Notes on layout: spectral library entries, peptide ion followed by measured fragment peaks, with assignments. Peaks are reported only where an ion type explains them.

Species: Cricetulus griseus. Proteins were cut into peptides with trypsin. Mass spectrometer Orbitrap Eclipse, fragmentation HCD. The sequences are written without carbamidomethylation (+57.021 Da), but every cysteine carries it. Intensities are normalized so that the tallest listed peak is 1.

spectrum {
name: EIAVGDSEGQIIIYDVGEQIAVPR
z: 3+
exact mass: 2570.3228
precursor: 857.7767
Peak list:
197.130 0.07 internal VP
215.140 0.11 a2
242.148 0.05 internal QI
243.133 0.10 b2
255.144 0.06 y2-NH3
268.165 0.06 internal AVP
272.171 1.00 y2
296.161 0.11 b3-H2O
314.172 0.15 b3
315.130 0.04 internal EGQ
371.240 0.51 y3
392.180 0.11 internal IYD
395.229 0.06 b4-H2O
413.239 0.06 b4
442.278 0.22 y4
555.357 0.11 y5
683.419 0.08 y6
783.347 0.06 b8-H2O
812.464 0.10 y7
869.481 0.49 y8
968.545 0.14 y9
986.438 0.18 b10
1081.503 0.11 b11-H2O
1083.566 0.27 y10
1099.524 0.26 b11
1212.618 0.16 b12
1246.648 0.27 y11
1325.686 0.10 b13
1359.724 0.18 y12
1472.789 0.10 y13
}
ID confidence: 0.99

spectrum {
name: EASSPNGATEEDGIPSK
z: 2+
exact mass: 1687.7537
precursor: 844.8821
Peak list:
173.091 0.09 a2
183.076 0.10 b2-H2O
185.092 0.04 internal SP
201.087 0.09 b2
212.102 0.10 internal PN
216.134 0.03 y2-H2O
234.145 0.10 y2
269.123 0.03 internal PNG
270.106 0.08 b3-H2O
288.116 0.05 b3
313.185 0.05 y3-H2O
331.197 1.00 y3
357.139 0.11 b4-H2O
375.148 0.04 b4
501.301 0.09 y5
616.326 0.06 y6
625.252 0.04 b7-H2O
649.305 0.10 y13-NH3^2
657.814 0.16 y13^2
692.819 0.04 y14-NH3^2
697.291 0.04 b8-NH3
745.359 0.05 y7
815.335 0.06 b9
874.393 0.03 y8
957.427 0.03 y9-H2O
975.454 0.12 y9
976.464 0.15 y9+i
1046.486 0.03 y10
1103.512 0.09 y11
1217.550 0.04 y12
1297.593 0.06 y13-NH3
1314.616 0.13 y13
1341.553 0.03 b14-NH3
}
ID confidence: 0.99

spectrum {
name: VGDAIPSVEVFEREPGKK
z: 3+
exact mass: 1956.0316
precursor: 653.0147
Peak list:
157.096 0.04 b2
244.093 0.09 internal GDA
272.125 0.10 b3
315.163 0.07 a4
343.160 0.19 b4
357.176 0.08 internal GDAI
428.248 0.08 a5
429.278 0.05 y4
456.246 0.05 b5
702.871 0.05 y12^2
742.396 0.04 y13-H2O^2
751.403 1.00 y13^2
807.940 0.09 y14^2
843.457 0.06 y7
900.978 0.04 y16^2
929.492 0.14 y17^2
990.522 0.05 y8
1218.631 0.04 y10
1501.804 0.05 y13
}
ID confidence: 0.99

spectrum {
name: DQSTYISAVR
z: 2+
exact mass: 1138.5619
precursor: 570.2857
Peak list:
136.075 0.14 immonium Y
173.128 0.03 internal IS-CO
175.120 0.13 y1
183.113 0.03 internal IS-H2O
201.124 0.05 internal IS
216.098 0.07 a2
226.083 0.08 b2-H2O
227.066 0.22 b2-NH3
244.092 0.48 b2
257.162 0.03 y2-NH3
258.145 0.03 internal SAV
274.184 0.03 y2
313.114 0.05 b3-H2O
331.126 0.06 b3
345.223 0.06 y3
414.160 0.06 b4-H2O
432.256 0.30 y4
545.339 0.39 y5
561.781 0.03 parent-NH3^2
708.401 0.42 y6
809.451 0.32 y7
878.471 0.05 y8-H2O
896.481 1.00 y8
}
ID confidence: 0.99

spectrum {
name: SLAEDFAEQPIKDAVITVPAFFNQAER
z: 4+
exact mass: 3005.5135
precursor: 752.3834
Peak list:
272.161 0.06 b3
316.166 0.08 internal PAF
375.196 0.03 y3
414.236 0.03 internal KDAV
503.252 0.03 y4
516.234 0.03 b5
525.302 0.04 internal PIKDA
531.760 0.03 y9-NH3^2
540.266 0.59 y9^2
617.299 0.15 y5
624.371 0.07 internal PIKDAV
713.848 0.03 b13-H2O^2
714.339 0.03 b13-NH3^2
722.853 0.14 b13^2
734.348 0.04 b7
749.368 0.05 b14-H2O^2
758.365 0.13 b14^2
758.870 0.14 b14^2+i
764.369 0.25 y6
798.892 0.03 b15-H2O^2
807.898 0.07 b15^2
808.402 0.07 b15^2+i
863.383 0.04 b8
905.977 0.03 b17-H2O^2
906.460 0.03 b17-NH3^2
911.433 0.30 y7
914.967 0.03 b17^2
982.466 0.19 y8
991.437 0.05 b9
1062.497 0.03 y9-NH3
1079.522 1.00 y9
1279.632 0.03 y11
1515.729 0.07 b14
1614.810 0.06 b15
}
ID confidence: 0.99

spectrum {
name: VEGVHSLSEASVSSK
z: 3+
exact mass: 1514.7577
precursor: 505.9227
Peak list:
201.123 1.00 a2
229.117 0.42 b2
234.145 0.30 y2
294.153 0.24 internal GVH
321.176 0.43 y3
381.186 0.14 internal GVHS
420.244 0.12 y4
557.278 0.23 y11-H2O^2
566.284 0.64 y11^2
578.312 0.36 y6
635.325 0.22 y13-H2O^2
644.328 0.53 y13^2
699.842 0.56 y14-H2O^2
700.345 0.69 y14-H2O^2+i
707.353 0.21 y7
708.852 0.59 y14^2
907.475 0.22 y9
994.501 0.44 y10
}
ID confidence: 0.99